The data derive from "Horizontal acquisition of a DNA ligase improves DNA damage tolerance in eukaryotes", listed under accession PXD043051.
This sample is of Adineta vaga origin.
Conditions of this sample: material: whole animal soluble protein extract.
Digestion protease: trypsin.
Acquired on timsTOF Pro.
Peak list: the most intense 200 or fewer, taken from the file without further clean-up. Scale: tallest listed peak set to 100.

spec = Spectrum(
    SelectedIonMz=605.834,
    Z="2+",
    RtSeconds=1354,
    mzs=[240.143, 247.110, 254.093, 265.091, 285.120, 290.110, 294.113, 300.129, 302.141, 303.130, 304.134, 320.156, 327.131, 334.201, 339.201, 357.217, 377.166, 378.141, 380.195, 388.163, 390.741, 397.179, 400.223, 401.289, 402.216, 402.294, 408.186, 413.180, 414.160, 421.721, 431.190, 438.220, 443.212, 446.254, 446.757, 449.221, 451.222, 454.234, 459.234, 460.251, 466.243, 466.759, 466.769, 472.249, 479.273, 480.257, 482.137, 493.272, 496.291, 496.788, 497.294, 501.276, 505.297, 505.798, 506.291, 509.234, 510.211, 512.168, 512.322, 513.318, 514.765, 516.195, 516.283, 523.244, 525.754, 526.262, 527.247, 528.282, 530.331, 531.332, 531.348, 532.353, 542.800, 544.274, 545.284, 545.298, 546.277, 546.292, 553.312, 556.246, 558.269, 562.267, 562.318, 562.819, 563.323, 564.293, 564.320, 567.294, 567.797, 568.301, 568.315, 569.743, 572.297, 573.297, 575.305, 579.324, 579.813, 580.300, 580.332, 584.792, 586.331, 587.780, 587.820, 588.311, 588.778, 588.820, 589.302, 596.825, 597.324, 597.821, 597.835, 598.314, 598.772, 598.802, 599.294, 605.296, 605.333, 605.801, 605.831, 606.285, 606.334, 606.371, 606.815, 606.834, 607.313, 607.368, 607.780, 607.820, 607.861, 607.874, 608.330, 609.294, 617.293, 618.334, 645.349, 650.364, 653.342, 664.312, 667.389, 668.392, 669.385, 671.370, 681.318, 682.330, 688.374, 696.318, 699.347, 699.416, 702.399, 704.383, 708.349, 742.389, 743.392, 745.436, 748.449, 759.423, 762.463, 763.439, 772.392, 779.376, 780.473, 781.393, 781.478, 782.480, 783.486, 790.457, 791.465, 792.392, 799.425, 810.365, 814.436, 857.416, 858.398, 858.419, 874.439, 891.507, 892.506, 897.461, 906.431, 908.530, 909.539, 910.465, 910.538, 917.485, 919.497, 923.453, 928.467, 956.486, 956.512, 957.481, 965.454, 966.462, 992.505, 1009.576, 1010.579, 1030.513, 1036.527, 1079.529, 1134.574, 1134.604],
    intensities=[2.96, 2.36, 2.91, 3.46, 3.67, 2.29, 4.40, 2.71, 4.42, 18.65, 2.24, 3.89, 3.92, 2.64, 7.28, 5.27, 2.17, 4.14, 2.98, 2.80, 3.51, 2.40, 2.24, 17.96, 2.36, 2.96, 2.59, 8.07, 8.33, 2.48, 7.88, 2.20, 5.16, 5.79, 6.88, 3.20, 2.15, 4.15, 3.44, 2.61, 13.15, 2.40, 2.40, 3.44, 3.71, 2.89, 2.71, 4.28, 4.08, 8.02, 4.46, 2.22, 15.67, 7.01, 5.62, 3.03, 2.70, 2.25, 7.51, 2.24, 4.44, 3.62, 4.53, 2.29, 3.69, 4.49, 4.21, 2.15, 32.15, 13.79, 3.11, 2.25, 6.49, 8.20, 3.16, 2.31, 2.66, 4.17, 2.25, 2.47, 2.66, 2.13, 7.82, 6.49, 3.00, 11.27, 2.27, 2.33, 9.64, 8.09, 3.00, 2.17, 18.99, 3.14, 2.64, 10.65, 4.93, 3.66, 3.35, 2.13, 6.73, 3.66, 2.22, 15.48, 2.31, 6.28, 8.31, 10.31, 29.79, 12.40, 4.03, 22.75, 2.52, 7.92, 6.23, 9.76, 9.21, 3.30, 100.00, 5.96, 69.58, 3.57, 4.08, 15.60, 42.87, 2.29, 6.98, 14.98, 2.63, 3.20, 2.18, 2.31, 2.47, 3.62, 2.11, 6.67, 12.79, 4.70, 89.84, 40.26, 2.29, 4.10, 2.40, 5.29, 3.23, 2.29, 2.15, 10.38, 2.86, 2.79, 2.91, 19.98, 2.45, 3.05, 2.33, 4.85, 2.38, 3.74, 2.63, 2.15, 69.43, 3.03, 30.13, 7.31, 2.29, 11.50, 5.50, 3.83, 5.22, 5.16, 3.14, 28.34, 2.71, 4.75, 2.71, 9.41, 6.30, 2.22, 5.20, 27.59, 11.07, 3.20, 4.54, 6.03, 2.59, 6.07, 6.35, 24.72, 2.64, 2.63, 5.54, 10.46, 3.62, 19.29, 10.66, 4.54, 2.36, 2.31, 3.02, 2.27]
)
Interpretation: SNTQLHELIR (99%)
Chemical formula: C51H87N17O17 | Intensity explained: 52% | Bond coverage: 8 of 9 | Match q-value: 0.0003 | Precursor neutral mass: 1209.653 Da | Residues whose order the peaks leave open: I9-R10
Labelled peaks:
285.120 → b3-H2O
303.130 → b3
304.134 → b3 isotope
334.201 → y5++
380.195 → int LHE
390.741 → y6++
397.179 → b7-NH3++
401.289 → y3
402.294 → y3 isotope
413.180 → b4-H2O
414.160 → b4-NH3
431.190 → b4
446.254 → y7-NH3++
480.257 → int TQLH
496.291 → y8-H2O++
496.788 → y8-NH3++
497.294 → y8-NH3++ isotope
505.297 → y8++
505.798 → y8++ isotope
512.322 → y4-H2O
526.262 → b5-H2O
527.247 → b5-NH3
530.331 → y4
531.332 → y4 isotope
544.274 → b5
553.312 → y9-H2O++
562.318 → y9++
562.819 → y9++ isotope
563.323 → y9++ 2nd isotope
596.825 → prec-H2O++
597.324 → prec-NH3++
597.821 → prec-NH3++ isotope
605.831 → prec++
606.334 → prec++ isotope
606.834 → prec++ 2nd isotope
650.364 → y5-NH3
664.312 → b6-NH3
667.389 → y5
668.392 → y5 isotope
762.463 → y6-H2O
763.439 → y6-NH3
780.473 → y6
781.478 → y6 isotope
782.480 → y6 2nd isotope
783.486 → y6 3rd isotope
810.365 → b7
891.507 → y7-NH3
892.506 → y7-NH3 isotope
906.431 → b8-NH3
908.530 → y7
909.539 → y7 isotope
910.538 → y7 2nd isotope
923.453 → b8
1009.576 → y8
1010.579 → y8 isotope